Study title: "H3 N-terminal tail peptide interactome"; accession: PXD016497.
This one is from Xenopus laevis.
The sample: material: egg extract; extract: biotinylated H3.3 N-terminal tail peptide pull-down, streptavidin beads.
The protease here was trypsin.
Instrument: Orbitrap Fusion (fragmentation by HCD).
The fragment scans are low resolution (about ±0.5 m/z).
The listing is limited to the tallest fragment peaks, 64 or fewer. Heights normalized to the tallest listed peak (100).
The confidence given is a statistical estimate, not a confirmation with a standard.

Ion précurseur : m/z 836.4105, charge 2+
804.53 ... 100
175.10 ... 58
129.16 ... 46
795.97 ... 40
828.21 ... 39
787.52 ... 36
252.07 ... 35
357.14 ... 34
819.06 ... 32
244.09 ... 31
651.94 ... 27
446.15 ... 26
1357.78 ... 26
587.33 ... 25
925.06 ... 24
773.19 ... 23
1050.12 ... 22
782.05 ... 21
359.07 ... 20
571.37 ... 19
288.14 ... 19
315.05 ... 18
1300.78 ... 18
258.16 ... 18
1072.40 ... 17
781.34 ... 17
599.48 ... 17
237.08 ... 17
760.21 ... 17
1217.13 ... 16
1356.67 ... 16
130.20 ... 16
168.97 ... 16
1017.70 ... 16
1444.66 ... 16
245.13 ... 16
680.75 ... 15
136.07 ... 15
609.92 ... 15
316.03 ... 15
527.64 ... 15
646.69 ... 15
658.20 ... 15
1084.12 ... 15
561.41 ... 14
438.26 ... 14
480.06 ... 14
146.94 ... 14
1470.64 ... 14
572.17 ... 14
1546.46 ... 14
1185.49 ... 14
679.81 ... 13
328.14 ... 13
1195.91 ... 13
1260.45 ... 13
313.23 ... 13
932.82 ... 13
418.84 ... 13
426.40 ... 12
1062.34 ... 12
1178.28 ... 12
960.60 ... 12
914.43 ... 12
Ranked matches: {"HNGNISM[Oxidation]DEVISIAR": "good"}
Modifications: oxidation on M7
Calculated mass: 1670.8046 Da
Share of listed intensity explained: 17%
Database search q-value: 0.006
Precursor neutral mass: 1670.806 Da
Labelled peaks:
804.53 ... 100 unknown
175.10 ... 58 y1
129.16 ... 46 unknown
795.97 ... 40 unknown
828.21 ... 39 prec-NH3^2
787.52 ... 36 y7
252.07 ... 35 b2
357.14 ... 34 unknown
819.06 ... 32 unknown
244.09 ... 31 unknown
651.94 ... 27 unknown
446.15 ... 26 y4
1357.78 ... 26 unknown
587.33 ... 25 unknown
925.06 ... 24 unknown
773.19 ... 23 unknown
1050.12 ... 22 unknown
782.05 ... 21 unknown
359.07 ... 20 y3
571.37 ... 19 unknown
288.14 ... 19 unknown
315.05 ... 18 unknown
1300.78 ... 18 unknown
258.16 ... 18 unknown
1072.40 ... 17 unknown
781.34 ... 17 unknown
599.48 ... 17 unknown
237.08 ... 17 unknown
760.21 ... 17 unknown
1217.13 ... 16 unknown
1356.67 ... 16 unknown
130.20 ... 16 unknown
168.97 ... 16 unknown
1017.70 ... 16 unknown
1444.66 ... 16 unknown
245.13 ... 16 unknown
680.75 ... 15 unknown
136.07 ... 15 unknown
609.92 ... 15 unknown
316.03 ... 15 unknown
527.64 ... 15 unknown
646.69 ... 15 unknown
658.20 ... 15 y6
1084.12 ... 15 unknown
561.41 ... 14 unknown
438.26 ... 14 unknown
480.06 ... 14 unknown
146.94 ... 14 unknown
1470.64 ... 14 unknown
572.17 ... 14 unknown
1546.46 ... 14 unknown
1185.49 ... 14 unknown
679.81 ... 13 unknown
328.14 ... 13 unknown
1195.91 ... 13 unknown
1260.45 ... 13 unknown
313.23 ... 13 unknown
932.82 ... 13 unknown
418.84 ... 13 unknown
426.40 ... 12 unknown
1062.34 ... 12 unknown
1178.28 ... 12 unknown
960.60 ... 12 unknown
914.43 ... 12 unknown